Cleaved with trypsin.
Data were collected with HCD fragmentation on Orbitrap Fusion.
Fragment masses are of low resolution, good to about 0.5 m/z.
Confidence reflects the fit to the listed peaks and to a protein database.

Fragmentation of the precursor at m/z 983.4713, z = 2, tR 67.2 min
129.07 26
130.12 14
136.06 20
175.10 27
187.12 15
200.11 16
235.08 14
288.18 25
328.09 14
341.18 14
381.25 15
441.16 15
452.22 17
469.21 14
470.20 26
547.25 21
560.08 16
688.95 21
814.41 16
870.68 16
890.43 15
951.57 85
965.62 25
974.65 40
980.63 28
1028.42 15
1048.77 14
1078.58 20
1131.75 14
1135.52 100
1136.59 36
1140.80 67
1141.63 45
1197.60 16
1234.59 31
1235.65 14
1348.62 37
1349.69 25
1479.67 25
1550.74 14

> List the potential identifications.
1. QASEAMNVGSTTLESWVR 99%

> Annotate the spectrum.
175.10 y1 | 547.25 y4 | 890.43 y7 | 1078.58 y9 | 1135.52 y10 | 1234.59 y11 | 1348.62 y12 | 1479.67 y13 | 1550.74 y14 | 200.11 b2 | 469.21 b5-H2O | 470.20 b5-NH3 | 814.41 b8-NH3 | 974.65 prec-H2O++ | 1136.59 y10 isotope | 1235.65 y11 isotope | 1349.69 y12 isotope

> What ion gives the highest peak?
m/z 1135.52: y10, the last 10 residues (GSTTLESWVR), charge 1+.

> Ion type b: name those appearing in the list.
b2.

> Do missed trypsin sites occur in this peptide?
No.

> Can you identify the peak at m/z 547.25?
Ion y4 is the peak at m/z 547.25: the last 4 residues (SWVR), charge 1+.